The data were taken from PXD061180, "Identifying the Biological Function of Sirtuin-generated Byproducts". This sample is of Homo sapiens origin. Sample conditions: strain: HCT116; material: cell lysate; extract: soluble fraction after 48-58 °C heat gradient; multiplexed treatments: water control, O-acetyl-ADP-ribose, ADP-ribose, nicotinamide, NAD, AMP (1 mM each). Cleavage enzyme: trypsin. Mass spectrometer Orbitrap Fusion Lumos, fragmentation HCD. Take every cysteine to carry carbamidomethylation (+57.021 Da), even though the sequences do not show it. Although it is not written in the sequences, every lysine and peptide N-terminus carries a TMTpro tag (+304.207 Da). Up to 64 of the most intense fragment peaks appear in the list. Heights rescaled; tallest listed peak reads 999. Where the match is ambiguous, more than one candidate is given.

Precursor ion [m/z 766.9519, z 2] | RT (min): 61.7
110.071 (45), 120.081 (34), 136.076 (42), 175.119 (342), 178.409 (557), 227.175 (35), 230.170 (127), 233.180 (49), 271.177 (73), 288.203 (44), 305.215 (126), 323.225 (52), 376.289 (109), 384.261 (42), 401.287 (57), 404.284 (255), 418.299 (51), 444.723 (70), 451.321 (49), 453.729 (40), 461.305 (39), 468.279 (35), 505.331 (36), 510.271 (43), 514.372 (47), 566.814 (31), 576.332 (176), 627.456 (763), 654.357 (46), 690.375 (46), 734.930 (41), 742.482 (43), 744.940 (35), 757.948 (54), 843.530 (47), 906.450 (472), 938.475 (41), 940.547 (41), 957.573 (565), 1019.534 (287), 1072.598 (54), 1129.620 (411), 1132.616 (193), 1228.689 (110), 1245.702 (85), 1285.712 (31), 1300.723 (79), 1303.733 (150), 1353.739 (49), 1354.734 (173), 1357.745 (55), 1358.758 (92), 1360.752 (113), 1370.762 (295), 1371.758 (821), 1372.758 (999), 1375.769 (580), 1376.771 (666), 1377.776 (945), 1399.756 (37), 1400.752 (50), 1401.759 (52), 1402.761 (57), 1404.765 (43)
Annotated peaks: 175.12 y1 | 288.20 y2 | 401.29 y3 | 514.37 y4 | 627.46 y5 | 742.48 y6 | 843.53 y7 | 957.57 y8 | 1072.60 y9 | 1129.62 y10 | 404.28 b1 | 461.31 b2 | 576.33 b3 | 690.38 b4 | 906.45 b6 | 1019.53 b7 | 1132.62 b8 | 1245.70 b9 | 271.18 y2-NH3 | 384.26 y3-NH3 | 940.55 y8-NH3 | 376.29 a1 | 757.95 parent-H2O^2 | 305.22 cleaved tag
Proposed sequence: VGDNTDLIILR, probability 0.99
Mods: only the fixed ones
Calculated mass: 1531.8894 Da
Explained intensity: 39%
Cleavages seen: 10 of 10
Peptide ends: one end was not made by the enzyme